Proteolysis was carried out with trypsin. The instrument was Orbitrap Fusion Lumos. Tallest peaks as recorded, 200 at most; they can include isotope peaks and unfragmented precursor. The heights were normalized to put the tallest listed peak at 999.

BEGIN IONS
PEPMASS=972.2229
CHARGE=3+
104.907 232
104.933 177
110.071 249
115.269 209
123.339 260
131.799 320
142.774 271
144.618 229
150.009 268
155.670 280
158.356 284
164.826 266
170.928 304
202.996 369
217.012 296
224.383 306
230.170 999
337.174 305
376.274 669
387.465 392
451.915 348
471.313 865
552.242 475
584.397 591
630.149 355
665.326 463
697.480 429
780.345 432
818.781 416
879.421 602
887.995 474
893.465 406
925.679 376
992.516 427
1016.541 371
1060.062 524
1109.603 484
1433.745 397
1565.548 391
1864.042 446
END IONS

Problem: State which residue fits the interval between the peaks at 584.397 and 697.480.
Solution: The gap equals 113.083 and corresponds to leucine or isoleucine (L/I), which has a residue mass of 113.084.

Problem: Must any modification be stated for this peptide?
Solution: Yes. To be listed: a TMT 6/10/11-plex tag on the N-terminus, a TMT 6/10/11-plex tag on K11 and a TMT 6/10/11-plex tag on K19.

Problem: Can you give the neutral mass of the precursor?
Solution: Neutral mass: 2913.647 Da; formula: (m/z − 1.00728) × 3.

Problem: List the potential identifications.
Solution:
1. (+229.16)-LQILVSEQPNK(+229.16)DVVEQMEK(+229.16) - confident, 99%

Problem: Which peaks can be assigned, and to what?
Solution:
  230.17 cleaved tag
  376.27 y1
  471.31 b2
  584.40 b3
  697.48 b4
  888.00 y11++
  893.47 y5
  992.52 y6
  1016.54 y13++
  1060.06 y14++
  1109.60 y15++

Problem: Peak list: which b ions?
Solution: b2, b3 and b4.